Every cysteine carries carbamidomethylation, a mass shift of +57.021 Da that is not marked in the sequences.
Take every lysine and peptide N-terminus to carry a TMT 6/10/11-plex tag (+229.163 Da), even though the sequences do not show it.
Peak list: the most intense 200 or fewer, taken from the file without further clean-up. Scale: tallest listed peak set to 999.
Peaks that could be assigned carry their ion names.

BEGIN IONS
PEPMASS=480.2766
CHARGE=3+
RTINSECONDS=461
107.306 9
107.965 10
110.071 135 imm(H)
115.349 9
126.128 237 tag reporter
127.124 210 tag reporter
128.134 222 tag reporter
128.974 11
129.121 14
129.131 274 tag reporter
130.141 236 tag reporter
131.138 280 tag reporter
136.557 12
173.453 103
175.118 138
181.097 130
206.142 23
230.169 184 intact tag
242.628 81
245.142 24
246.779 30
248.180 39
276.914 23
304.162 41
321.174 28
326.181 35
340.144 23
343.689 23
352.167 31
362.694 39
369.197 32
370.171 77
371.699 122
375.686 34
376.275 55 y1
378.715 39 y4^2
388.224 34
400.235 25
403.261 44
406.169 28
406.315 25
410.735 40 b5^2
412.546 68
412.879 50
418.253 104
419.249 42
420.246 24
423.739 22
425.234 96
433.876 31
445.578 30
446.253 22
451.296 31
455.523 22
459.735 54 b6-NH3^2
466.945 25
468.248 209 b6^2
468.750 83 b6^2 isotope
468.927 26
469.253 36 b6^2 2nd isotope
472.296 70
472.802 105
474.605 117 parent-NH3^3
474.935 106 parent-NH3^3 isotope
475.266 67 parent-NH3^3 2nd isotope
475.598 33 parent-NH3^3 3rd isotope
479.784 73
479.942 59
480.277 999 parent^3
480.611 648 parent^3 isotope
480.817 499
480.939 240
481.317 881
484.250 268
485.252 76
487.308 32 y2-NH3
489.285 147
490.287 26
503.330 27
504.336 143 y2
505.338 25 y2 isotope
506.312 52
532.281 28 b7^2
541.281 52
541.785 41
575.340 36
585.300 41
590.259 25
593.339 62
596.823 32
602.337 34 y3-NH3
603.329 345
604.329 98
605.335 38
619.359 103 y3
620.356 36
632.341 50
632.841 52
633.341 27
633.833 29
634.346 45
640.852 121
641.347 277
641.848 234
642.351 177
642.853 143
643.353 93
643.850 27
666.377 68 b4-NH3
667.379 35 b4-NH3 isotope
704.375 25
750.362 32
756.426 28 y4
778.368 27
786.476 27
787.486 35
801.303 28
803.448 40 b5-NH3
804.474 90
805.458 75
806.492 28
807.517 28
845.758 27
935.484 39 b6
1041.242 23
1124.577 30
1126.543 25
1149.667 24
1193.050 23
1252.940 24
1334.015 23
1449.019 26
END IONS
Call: ERPAHDQK
Chance of being right: 0.85
Close rivals: other (0.15)
PTMs: only the fixed ones | Chemical formula: C56[13C]8H105N17[15N]2O18 | Precursor error: -1.0 ppm | Matched intensity: 40% | Cleavages seen: 4 of 7 | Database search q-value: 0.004 | Precursor neutral mass: 1437.808 Da | Order not shown by the fragments: E1-A4

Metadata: Sample species: Arabidopsis thaliana. Recorded for this sample: material: seedling. Protein cleavage by trypsin. Precursors were fragmented using HCD; instrument: Q Exactive.